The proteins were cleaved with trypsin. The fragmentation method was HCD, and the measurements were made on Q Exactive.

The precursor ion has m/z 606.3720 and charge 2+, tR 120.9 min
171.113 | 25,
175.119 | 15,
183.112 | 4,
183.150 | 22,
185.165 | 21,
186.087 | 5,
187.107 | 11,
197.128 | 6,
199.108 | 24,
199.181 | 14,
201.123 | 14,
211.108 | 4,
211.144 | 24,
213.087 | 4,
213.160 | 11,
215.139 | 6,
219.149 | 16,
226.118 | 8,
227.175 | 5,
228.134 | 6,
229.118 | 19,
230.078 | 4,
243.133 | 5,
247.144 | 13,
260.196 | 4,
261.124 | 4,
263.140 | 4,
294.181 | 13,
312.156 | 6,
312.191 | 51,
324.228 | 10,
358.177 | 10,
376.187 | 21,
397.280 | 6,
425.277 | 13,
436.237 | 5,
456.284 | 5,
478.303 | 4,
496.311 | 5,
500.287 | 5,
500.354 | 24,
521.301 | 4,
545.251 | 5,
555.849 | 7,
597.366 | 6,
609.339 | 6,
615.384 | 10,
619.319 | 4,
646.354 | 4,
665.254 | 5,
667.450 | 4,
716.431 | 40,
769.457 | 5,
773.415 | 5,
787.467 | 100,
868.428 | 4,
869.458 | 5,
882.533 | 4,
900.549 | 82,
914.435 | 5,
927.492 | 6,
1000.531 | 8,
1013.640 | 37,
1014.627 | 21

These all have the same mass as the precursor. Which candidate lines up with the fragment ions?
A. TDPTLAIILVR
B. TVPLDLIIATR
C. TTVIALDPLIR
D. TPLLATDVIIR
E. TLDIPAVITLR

D fits best.

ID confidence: 99%
Fragment ions: {"y1": 175.119, "y4": 500.354, "y5": 615.384, "y6": 716.431, "y7": 787.467, "y8": 900.549, "y9": 1013.640, "y10^2": 555.849, "b2": 199.108, "b3": 312.191, "b4": 425.277, "b5": 496.311, "b6": 597.366, "y7-18": 769.457, "y8-18": 882.533, "b3-18": 294.181, "b5-18": 478.303, "a2": 171.113, "a4": 397.280, "internal PL-28": 183.150, "internal VI-28": 185.165, "internal LL-28": 199.181, "internal PL": 211.144, "internal VI": 213.160, "internal LL": 227.175, "internal PLL": 324.228}